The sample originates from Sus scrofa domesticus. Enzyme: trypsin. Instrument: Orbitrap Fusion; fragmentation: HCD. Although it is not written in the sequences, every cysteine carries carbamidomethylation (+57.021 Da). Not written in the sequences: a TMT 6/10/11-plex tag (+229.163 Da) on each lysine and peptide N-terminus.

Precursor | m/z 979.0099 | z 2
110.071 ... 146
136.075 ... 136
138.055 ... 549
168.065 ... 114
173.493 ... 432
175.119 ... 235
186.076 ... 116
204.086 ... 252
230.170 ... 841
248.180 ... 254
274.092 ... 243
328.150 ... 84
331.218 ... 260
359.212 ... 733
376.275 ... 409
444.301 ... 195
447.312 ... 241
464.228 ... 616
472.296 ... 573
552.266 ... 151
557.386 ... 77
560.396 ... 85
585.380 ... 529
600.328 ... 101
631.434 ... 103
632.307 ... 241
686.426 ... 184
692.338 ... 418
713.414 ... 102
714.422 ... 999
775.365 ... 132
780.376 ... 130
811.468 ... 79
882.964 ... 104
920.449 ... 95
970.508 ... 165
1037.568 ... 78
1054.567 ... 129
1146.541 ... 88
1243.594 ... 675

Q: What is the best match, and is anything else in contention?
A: EILEPPEIDLDASMR
Confidence: 99%

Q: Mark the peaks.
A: 175.119 is y1, 464.228 is y4, 692.338 is y6, 920.449 is y8, 1146.541 is y10, 1243.594 is y11, 359.212 is b1, 472.296 is b2, 585.380 is b3, 714.422 is b4, 811.468 is b5, 1037.568 is b7, 331.218 is a1, 444.301 is a2, 557.386 is a3, 686.426 is a4, 552.266 is PPEID internal, 230.170 is cleaved tag